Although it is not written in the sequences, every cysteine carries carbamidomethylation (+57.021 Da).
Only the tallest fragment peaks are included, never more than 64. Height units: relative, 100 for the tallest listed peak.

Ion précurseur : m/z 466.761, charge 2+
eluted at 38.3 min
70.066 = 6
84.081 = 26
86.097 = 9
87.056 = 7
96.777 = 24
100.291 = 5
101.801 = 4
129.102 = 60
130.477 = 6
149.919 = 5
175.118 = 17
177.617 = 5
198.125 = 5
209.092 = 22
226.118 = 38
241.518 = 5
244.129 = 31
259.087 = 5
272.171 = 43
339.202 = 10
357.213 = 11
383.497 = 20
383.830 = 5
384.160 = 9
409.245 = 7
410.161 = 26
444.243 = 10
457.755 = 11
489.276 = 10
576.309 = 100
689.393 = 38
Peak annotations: 84.08: imm. K-17 | 86.10: imm. L/I | 175.12: y1 | 226.12: b2-18 | 244.13: b2 | 339.20: b3-18 | 357.21: b3 | 409.25: y8^2+ | 444.24: b4 | 457.76: prec-18^2+ | 489.28: y5 | 576.31: y6 | 689.39: y7
Sequence: DKISAAATR
Est. probability: 99%
Other possibilities: nothing close
Theoretical neutral mass: 931.5087 Da; Matched intensity: 55%; From protein: Pyridoxal phosphate homeostasis protein (yggS, P67082); Species: Escherichia coli; Measured neutral mass: 931.507 Da; Order taken from the database: A5-T8

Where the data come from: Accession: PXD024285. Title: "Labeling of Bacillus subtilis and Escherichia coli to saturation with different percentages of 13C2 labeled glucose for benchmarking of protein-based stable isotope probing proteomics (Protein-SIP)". Species in the dataset: Escherichia coli and Bacillus subtilis subsp. subtilis 6051-HGW. Experimental condition: strain: K12; material: cells; medium: M9 minimal medium with glucose; treatment: glucose-2-13C labeling; dose: 0% 13C2 glucose (natural abundance). Enzyme used for proteolysis: trypsin. The instrument was Q Exactive Plus, and the fragmentation method was HCD.